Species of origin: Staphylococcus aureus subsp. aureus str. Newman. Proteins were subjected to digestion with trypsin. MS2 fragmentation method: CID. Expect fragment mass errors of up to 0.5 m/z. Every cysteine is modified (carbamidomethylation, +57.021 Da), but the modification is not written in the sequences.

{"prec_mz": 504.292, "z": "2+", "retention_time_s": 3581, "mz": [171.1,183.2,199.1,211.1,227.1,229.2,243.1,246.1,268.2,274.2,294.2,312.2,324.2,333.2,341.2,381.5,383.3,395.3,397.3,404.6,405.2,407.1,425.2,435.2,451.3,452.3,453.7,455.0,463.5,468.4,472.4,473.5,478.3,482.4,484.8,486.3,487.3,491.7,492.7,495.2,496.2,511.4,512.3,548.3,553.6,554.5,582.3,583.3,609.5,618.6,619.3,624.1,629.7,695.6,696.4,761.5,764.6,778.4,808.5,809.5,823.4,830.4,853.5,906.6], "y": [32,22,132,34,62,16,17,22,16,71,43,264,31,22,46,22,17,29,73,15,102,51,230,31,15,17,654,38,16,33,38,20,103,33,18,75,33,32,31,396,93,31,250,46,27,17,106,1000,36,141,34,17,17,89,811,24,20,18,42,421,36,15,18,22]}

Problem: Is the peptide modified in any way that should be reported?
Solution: Yes, it bears a heavy SILAC label on K9.

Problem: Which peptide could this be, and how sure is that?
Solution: TPIIAGNWK[+8.0142]
Estimated probability: 0.99

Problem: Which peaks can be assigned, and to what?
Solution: a(2) at 171.1 | b(2) at 199.1 | b(3)-H2O at 294.2 | b(3) at 312.2 | y(2)-NH3 at 324.2 | y(2) at 341.2 | a(4) at 397.3 | y(7)++ at 405.2 | b(4) at 425.2 | y(8)++ at 453.7 | b(5)-H2O at 478.3 | precursor-H2O++ at 495.2 | y(4) at 512.3 | y(5) at 583.3 | y(6) at 696.4 | y(7) at 809.5 | y(8) at 906.6

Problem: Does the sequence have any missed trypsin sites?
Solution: No missed sites.

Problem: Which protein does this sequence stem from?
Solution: Triosephosphate isomerase (tpiA, A6QF83), residues 3 to 11.

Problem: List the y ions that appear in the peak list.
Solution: y2, y4, y5, y6, y7 and y8.

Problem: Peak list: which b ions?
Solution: b2, b3 and b4.